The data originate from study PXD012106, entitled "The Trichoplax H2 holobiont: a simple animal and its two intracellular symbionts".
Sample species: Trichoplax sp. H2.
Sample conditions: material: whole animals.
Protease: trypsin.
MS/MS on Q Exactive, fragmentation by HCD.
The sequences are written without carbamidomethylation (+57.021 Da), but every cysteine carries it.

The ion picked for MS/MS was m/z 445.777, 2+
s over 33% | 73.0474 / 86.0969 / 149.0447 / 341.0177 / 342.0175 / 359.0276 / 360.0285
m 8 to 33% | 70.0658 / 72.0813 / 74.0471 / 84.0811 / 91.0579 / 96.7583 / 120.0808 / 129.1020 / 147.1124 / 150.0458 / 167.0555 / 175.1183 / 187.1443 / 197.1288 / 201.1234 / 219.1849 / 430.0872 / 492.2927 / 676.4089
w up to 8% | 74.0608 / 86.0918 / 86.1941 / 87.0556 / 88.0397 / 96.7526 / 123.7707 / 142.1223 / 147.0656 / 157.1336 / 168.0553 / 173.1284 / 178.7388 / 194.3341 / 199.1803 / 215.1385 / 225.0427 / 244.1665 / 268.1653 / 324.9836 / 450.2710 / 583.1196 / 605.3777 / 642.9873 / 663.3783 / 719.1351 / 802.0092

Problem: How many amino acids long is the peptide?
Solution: 8 residues long.

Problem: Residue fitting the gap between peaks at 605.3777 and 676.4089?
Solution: A residue mass of 71.0371, that of alanine (A), matches the observed gap of 71.0312.

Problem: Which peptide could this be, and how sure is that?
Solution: LTALFVAR 95%

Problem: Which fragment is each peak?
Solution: 72.0813 imm(V), 74.0608 imm(T), 86.0969 imm(L/I), 120.0808 imm(F), 175.1183 y1, 187.1443 a2, 197.1288 b2-H2O, 215.1385 b2, 268.1653 b3-H2O, 492.2927 y4, 605.3777 y5, 676.4089 y6

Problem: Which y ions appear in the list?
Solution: y1, y4, y5 and y6.

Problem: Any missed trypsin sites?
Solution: None.

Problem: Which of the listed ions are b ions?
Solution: b2.